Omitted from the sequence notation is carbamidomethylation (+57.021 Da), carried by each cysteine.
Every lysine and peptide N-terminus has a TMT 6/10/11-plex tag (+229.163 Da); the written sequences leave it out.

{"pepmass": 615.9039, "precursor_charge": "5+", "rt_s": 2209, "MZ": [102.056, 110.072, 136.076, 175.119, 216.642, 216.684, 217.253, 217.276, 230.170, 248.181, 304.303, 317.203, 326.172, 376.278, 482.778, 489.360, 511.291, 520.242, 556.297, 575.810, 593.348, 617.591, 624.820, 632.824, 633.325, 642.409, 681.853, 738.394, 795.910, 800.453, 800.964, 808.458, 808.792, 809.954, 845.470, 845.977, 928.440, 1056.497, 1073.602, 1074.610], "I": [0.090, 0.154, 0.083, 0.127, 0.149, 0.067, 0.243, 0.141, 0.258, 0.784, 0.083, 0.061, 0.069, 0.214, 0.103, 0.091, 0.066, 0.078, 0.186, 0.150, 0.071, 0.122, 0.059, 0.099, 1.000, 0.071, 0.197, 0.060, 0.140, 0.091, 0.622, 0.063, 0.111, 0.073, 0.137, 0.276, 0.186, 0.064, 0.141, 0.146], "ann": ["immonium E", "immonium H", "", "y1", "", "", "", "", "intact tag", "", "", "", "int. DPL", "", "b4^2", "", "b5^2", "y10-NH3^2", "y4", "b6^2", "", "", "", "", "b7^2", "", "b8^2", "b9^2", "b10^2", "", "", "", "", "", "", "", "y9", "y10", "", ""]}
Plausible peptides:
1. KFDDGEDPLDAETQQGGGSNPFHR (0.90)
Modified residues: only the fixed ones; Molecular formula: C126[13C]8H201N35[15N]2O46; Calculated monoisotopic mass: 3074.4736 Da; Precursor error: +3.1 ppm; Protein match: DnaJ homolog subfamily C member 3 (Dnajc3, Q9R0T3); Protein positions: 457-480; Observed mass: 3074.483 Da; Order taken from the database: K1-D4, A11-Q14, G16-N20, P21-H23

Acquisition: Taxon: Rattus norvegicus. Conditions of this sample: material: adenohypophysis; multiplexed conditions: negative control and GnRH (gonadorelin) treated. Peptides were produced with trypsin as the protease. Acquisition: HCD on Q Exactive HF.